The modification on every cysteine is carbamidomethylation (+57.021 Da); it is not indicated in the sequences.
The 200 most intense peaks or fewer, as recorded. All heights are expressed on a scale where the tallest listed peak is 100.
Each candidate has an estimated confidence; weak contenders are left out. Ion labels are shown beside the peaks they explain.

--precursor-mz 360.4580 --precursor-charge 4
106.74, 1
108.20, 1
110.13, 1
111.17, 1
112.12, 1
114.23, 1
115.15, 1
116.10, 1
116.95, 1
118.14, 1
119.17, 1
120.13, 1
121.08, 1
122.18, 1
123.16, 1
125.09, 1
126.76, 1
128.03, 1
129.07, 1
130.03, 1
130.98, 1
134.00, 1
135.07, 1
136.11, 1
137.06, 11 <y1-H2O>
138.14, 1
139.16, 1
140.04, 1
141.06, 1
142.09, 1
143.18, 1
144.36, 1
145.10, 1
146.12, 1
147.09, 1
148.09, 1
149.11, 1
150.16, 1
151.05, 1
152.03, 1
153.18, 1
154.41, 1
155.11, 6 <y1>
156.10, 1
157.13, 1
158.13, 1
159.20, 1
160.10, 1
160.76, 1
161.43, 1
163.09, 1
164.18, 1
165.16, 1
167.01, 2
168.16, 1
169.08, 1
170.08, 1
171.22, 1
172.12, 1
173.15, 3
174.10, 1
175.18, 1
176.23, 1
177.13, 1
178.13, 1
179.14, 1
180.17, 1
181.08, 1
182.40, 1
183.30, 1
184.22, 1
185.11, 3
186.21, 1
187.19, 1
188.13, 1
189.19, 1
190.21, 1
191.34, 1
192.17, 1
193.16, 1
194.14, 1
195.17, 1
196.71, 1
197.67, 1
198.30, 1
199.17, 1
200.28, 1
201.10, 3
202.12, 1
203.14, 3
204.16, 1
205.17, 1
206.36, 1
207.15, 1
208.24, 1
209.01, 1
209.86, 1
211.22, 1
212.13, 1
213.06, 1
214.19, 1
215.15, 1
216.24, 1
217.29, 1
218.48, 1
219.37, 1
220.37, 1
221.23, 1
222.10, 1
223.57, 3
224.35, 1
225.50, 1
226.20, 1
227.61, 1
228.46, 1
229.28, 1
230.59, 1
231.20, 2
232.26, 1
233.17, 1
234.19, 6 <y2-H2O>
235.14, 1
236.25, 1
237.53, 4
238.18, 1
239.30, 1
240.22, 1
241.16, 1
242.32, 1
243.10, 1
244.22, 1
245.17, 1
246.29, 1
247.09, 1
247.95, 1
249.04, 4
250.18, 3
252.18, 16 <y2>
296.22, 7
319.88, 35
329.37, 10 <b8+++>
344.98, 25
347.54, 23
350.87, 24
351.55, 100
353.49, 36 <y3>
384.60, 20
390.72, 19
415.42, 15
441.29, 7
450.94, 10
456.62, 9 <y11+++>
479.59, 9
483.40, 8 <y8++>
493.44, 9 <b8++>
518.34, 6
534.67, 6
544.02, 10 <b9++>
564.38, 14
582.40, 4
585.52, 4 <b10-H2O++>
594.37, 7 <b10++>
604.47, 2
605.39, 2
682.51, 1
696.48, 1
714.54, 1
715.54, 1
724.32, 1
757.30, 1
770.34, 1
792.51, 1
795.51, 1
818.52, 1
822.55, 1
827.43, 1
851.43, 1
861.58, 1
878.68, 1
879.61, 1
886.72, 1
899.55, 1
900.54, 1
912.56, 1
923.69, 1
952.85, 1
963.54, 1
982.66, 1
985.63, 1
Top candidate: AK[Label:13C(6)15N(2)]EHFK[Label:13C(6)15N(2)]EVTTPK[Label:13C(6)15N(2)] 99%
PTMs: a heavy SILAC label on K2, a heavy SILAC label on K6 and a heavy SILAC label on K12
Elemental formula: C46[13C]18H103N11[15N]6O19
Intensity explained: 24%
Cleavages seen: 6 of 11
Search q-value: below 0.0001
From protein: Aminotransferase, class V (NWMN_1616, A0A0H3K8Z8)
Residues: 212-223
Order not shown by the fragments: K2-H4, F5-V8

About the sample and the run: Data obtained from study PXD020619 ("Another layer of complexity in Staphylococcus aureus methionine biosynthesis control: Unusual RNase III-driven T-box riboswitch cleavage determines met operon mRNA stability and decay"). Origin (species): Staphylococcus aureus subsp. aureus str. Newman. Conditions of this sample: strain: Newman; material: cells; medium: chemically defined medium without methionine; treatment: methionine addition after methionine deprivation; dose: 10 mM methionine. The protease used was trypsin. Expect fragment mass errors of up to 0.5 m/z.